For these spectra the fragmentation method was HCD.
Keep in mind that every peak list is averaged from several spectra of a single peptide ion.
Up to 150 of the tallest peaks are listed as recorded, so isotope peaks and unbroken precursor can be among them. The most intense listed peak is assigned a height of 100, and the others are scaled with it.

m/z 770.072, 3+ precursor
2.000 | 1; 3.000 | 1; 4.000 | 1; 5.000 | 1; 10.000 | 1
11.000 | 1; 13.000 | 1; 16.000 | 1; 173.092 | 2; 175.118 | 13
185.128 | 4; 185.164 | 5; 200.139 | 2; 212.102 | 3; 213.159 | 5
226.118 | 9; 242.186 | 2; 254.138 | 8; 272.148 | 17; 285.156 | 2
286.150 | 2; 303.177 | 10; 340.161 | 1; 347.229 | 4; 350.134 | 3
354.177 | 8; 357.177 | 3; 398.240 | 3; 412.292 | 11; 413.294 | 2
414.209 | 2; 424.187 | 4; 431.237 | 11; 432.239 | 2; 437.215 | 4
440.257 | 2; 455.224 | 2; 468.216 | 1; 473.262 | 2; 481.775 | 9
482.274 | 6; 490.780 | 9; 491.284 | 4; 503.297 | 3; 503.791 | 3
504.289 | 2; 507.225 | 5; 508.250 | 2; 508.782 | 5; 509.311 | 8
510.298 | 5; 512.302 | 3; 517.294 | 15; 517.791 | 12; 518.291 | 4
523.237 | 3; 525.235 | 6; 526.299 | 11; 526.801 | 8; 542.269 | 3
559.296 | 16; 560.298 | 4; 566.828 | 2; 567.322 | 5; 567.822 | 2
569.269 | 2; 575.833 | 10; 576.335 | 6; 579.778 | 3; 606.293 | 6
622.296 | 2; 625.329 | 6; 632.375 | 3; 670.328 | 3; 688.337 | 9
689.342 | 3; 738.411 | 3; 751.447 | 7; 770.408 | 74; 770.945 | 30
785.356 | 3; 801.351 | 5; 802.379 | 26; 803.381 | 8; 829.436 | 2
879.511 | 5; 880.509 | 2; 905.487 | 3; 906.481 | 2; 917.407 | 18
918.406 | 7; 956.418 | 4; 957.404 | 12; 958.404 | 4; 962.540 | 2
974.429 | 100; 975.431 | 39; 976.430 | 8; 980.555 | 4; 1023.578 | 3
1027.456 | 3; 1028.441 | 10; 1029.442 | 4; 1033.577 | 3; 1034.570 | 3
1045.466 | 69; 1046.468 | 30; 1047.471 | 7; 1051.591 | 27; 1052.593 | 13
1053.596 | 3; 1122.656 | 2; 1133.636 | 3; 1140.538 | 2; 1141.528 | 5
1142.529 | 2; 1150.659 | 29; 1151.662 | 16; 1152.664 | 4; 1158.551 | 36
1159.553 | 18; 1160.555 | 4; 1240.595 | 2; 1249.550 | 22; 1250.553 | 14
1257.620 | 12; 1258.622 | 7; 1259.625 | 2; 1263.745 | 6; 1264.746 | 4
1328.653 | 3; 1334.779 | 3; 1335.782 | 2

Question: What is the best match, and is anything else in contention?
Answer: KLGLNPQQTAVLAGDNEQQQR
Conf.: 99%
Next best: none in contention

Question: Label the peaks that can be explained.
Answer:
173.092	TA internal
175.118	y_1
185.128	LA internal
185.164	VL-CO internal
212.102	NP internal
213.159	VL internal
226.118	PQ internal
242.186	b_2
285.156	GLN internal
286.150	y_2-NH3
303.177	y_2
340.161	NPQ internal
354.177	PQQ internal
357.177	LAGD internal
398.240	LGLN internal
412.292	b_4
413.294	b_4 isotope
414.209	y_3-NH3
431.237	y_3
432.239	y_3 isotope
440.257	b_8++
455.224	PQQT internal
468.216	NPQQ internal
481.775	b_9-H2O++
482.274	b_9-H2O++ isotope
490.780	b_9++
491.284	b_9++ isotope
509.311	b_5-NH3
517.294	b_10-H2O++
517.791	b_10-H2O++ isotope
518.291	b_10-H2O++ 2nd isotope
523.237	y_9++
526.299	b_10++
526.801	b_10++ isotope
542.269	y_4-NH3
559.296	y_4
560.298	y_4 isotope
566.828	b_11-H2O++
567.322	b_11-NH3++
567.822	b_11-NH3++ isotope
575.833	b_11++
576.335	b_11++ isotope
579.778	y_10++
625.329	PQQTAV internal
632.375	b_12++
670.328	y_5-H2O
688.337	y_5
689.342	y_5 isotope
751.447	b_7
785.356	y_6-NH3
802.379	y_6
803.381	y_6 isotope
879.511	b_8
880.509	b_8 isotope
917.407	y_7
918.406	y_7 isotope
956.418	y_8-H2O
957.404	y_8-NH3
958.404	y_8-NH3 isotope
962.540	b_9-H2O
974.429	y_8
975.431	y_8 isotope
976.430	y_8 2nd isotope
980.555	b_9
1027.456	y_9-H2O
1028.441	y_9-NH3
1029.442	y_9-NH3 isotope
1033.577	b_10-H2O
1034.570	b_10-NH3
1045.466	y_9
1046.468	y_9 isotope
1047.471	y_9 2nd isotope
1051.591	b_10
1052.593	b_10 isotope
1053.596	b_10 2nd isotope
1122.656	a_11
1133.636	b_11-NH3
1140.538	y_10-H2O
1141.528	y_10-NH3
1142.529	y_10-NH3 isotope
1150.659	b_11
1151.662	b_11 isotope
1152.664	b_11 2nd isotope
1158.551	y_10
1159.553	y_10 isotope
1160.555	y_10 2nd isotope
1240.595	y_11-NH3
1257.620	y_11
1258.622	y_11 isotope
1259.625	y_11 2nd isotope
1263.745	b_12
1264.746	b_12 isotope
1328.653	y_12
1334.779	b_13
1335.782	b_13 isotope

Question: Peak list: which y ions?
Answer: y1, y2, y3, y4, y5, y6, y7, y8, y9, y10, y11 and y12.

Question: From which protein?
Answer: Biotin synthase (bioB, P12996), residues 307 to 327.